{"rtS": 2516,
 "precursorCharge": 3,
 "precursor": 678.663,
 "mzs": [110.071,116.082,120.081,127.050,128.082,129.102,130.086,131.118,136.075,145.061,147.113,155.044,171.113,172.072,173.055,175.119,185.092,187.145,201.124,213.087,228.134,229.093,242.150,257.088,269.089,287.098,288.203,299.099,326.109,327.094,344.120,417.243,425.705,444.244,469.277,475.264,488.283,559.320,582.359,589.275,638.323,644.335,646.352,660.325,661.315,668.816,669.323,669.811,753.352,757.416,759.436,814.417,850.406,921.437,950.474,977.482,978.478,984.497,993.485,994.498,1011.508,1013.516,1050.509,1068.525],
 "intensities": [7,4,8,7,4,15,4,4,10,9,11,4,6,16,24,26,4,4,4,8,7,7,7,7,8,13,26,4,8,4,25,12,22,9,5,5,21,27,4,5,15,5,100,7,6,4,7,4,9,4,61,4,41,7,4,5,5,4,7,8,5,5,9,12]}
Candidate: VAVQAISADEEAPDYGSGVR
ID confidence: 99%
Modifications: none
Elemental formula: C86H136N24O33
Matched intensity: 21%
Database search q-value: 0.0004
Peak identities: 136.075 (immonium Y), 171.113 (b2), 175.119 (y1), 425.705 (y8^2+), 469.277 (b5), 475.264 (y5), 582.359 (b6), 638.323 (y6), 753.352 (y7), 850.406 (y8), 921.437 (y9), 984.497 (b10)

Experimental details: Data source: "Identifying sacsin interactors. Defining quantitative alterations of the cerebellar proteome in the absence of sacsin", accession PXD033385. The study's record names Homo sapiens and Mus musculus. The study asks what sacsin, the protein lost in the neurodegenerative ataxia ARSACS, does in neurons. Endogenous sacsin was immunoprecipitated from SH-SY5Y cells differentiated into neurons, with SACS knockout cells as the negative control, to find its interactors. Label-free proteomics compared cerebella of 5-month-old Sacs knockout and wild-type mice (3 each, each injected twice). Conditions of this sample: strain: C57BL/6; material: cerebellum; genotype: Sacs knockout; extract: whole tissue lysate (8 M urea); method: Orbitrap Exploris 480. The proteins underwent trypsin digestion. Fragmentation | HCD.